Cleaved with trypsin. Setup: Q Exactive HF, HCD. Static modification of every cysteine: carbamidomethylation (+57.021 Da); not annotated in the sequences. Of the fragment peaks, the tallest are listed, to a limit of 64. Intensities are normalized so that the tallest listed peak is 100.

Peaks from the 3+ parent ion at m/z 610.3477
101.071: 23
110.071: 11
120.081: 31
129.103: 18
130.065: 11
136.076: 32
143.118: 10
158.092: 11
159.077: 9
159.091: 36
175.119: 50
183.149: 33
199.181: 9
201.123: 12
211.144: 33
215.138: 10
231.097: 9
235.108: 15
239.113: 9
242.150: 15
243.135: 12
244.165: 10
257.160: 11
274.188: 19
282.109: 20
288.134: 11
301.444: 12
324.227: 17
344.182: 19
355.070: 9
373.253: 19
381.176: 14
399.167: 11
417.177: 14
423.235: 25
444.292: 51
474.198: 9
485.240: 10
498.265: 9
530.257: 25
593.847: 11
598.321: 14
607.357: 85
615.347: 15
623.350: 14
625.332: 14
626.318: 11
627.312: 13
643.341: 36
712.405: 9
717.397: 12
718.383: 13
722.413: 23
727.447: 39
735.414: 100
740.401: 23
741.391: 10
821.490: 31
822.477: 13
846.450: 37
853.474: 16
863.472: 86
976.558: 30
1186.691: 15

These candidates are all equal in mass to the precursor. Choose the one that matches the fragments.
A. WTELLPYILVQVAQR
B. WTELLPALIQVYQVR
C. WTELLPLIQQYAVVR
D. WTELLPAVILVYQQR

Option C, WTELLPLIQQYAVVR. b and y ion matches: 8 for A, 9 for B, 16 for C and 8 for D.

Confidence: 0.99
Fragment annotation: Q immonium = 101.071, Y immonium = 136.076, y1-17 = 158.092, W immonium = 159.091, y1 = 175.119, internal LP-28 = 183.149, internal LP = 211.144, internal EL-28 = 215.138, internal TE = 231.097, internal YA = 235.108, internal IQ = 242.150, internal EL = 243.135, y2-17 = 257.160, y2 = 274.188, b2 = 288.134, internal LLP = 324.227, internal TEL = 344.182, y3 = 373.253, b3-18 = 399.167, b3 = 417.177, y4 = 444.292, b4 = 530.257, y10^2 = 593.847, y5 = 607.357, a5 = 615.347, b5-18 = 625.332, b5 = 643.341, a6 = 712.405, y6-17 = 718.383, y6 = 735.414, b6 = 740.401, y7-17 = 846.450, b7 = 853.474, y7 = 863.472, y8 = 976.558, y10 = 1186.691